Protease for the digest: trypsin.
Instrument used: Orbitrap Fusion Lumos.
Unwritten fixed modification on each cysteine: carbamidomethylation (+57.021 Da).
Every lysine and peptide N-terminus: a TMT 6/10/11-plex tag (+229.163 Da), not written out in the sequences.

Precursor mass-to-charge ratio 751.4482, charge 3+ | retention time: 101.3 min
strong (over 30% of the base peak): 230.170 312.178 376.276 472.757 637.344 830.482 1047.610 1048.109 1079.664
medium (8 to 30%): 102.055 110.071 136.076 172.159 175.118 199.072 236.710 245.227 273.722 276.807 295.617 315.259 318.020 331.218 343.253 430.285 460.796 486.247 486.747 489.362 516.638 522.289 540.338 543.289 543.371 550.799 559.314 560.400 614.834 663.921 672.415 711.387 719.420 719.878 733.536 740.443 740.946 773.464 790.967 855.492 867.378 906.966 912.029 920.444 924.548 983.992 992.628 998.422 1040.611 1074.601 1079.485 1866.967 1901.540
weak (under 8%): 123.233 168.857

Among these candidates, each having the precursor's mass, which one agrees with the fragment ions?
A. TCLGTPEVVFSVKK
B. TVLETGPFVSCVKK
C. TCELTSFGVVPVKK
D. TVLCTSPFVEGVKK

B fits best. Matched b and y ion counts: 3 for A, 16 for B, 3 for C and 7 for D.

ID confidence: confident, 99%
Annotation:
mz,ion
376.276,y_1+
733.536,y_2+
992.628,y_4+
1079.664,y_5+
540.338,y_5++
740.443,y_9++
790.967,y_10++
855.492,y_11++
912.029,y_12++
331.218,b_1+
430.285,b_2+
543.371,b_3+
672.415,b_4+
773.464,b_5+
830.482,b_6+
1074.601,b_8+
102.055,imm. E
230.170,tag ion
740.946,y_9++ isotope